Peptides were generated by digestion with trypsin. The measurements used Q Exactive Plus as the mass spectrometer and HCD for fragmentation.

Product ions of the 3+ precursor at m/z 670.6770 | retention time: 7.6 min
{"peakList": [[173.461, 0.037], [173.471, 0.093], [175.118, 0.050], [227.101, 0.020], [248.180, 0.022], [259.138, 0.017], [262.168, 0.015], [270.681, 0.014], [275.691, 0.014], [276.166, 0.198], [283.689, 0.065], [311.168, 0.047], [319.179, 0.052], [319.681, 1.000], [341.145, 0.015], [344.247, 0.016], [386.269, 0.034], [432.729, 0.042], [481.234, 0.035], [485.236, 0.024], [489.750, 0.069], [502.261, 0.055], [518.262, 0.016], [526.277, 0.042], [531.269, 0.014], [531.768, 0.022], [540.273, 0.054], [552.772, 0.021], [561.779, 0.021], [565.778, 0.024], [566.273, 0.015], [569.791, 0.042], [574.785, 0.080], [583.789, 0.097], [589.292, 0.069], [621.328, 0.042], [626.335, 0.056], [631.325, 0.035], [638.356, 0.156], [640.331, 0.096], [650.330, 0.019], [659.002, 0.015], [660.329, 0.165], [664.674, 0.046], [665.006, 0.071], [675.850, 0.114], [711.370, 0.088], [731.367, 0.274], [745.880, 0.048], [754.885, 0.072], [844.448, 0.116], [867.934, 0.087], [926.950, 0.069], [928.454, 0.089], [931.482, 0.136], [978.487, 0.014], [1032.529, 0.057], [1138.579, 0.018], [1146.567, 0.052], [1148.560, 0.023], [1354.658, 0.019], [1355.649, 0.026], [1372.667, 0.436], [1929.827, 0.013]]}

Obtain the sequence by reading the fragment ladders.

The 3+ precursor at m/z 670.6770 corresponds to a neutral mass of 2009.009 Da.

y ions read from the C-terminal end; the starting point is water plus a proton (19.018):
y1 175.118: +156.100 = R
y2 276.166: +101.048 = T
y4 502.261: +226.095 = perhaps E + P (order unknown)
y5 589.292: +87.031 = S
y6 660.329: +71.037 = A
y7 731.367: +71.038 = A
y8 844.448: +113.081 = L/I
y9 931.482: +87.034 = S
y10 1032.529: +101.047 = T
y11 1146.567: +114.038 = N
y13 1372.667: +226.100 = perhaps E + P (order unknown)
Gap between the last y ion and the whole peptide (MH+): 637.35 = an unresolved gap

With a proton (1.007) as the starting point, the b ladder from the N-terminus reads:
b1 386.269: +385.262 = R with the terminal +229.16
b3 638.356: +252.087 = perhaps D + H (order unknown)
b 978.487: +340.131 = an unresolved gap

What the steps support is [TMT6plex]-R[252.087 Da][226.100 Da]NTSLAAS[226.095 Da]TR; they leave the rest open. Leu and Ile weigh the same, so both are written L.

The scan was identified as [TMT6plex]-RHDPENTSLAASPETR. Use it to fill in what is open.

Gap 252.087 -> HD (252.086)
Gap 226.100 -> PE (226.095)
Gap 226.095 -> PE (226.095)
Total: 2009.013 Da calculated, 2009.009 Da from the precursor.

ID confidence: 99%
Fragment ions: 319.681: b3(2+), 1372.667: y13, 731.367: y7, 276.166: y2, 660.329: y6, 638.356: b3, 931.482: y9, 844.448: y8, 675.850: b10(2+), 583.789: b8(2+), 640.331: b9(2+), 711.370: b11(2+), 867.934: b14(2+), 574.785: b8-H2O(2+), 754.885: b12(2+), 665.006: p-NH3(3+), 489.750: b6(2+), 589.292: y5, 1032.529: y10, 502.261: y4, 540.273: b7(2+), 1146.567: y11, 175.118: y1, 745.880: b12-H2O(2+), 311.168: b3-NH3(2+), 664.674: p-H2O(3+), 432.729: b5(2+), 621.328: b3-NH3, 481.234: b6-NH3(2+), 631.325: b9-H2O(2+), 386.269: b1, 1355.649: y13-NH3, 485.236: y4-NH3, 1148.560: b8-H2O, 227.101: PE internal, 1354.658: y13-H2O, 259.138: y2-NH3, 341.145: PEN internal, 262.168: b2(2+), 531.269: b7-H2O(2+), 978.487: b6